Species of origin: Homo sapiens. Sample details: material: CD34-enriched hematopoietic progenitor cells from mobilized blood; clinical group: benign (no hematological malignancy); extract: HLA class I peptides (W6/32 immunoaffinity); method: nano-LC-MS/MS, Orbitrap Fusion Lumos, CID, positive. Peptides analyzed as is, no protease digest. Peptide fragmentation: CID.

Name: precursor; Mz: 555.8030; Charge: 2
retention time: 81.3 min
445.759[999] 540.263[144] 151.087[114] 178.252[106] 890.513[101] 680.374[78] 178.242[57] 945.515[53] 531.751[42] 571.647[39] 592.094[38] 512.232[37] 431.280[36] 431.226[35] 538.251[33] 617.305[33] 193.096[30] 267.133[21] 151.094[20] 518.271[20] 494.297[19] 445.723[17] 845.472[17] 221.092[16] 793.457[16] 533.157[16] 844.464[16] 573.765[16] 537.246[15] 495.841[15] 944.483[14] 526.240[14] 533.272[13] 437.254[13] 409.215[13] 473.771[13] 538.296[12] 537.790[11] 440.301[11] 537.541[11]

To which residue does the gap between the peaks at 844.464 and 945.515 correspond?
Subtraction gives 101.051, which matches the residue mass of threonine (T) (101.048).

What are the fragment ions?
267.133: y(2) +TF, 494.297: y(4) +KV, 680.374: y(5) +W, 793.457: y(6) +L, 890.513: y(7) +P, 445.759: y(7)²⁺, 221.092: b(2) +GY, 431.226: b(4) +PL, 617.305: b(5) +W, 844.464: b(7) +KV, 945.515: b(8) +T, 193.096: a(2), 845.472: b(7) iso1

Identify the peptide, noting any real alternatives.
GYPLWKVTF
Est. probability: 99%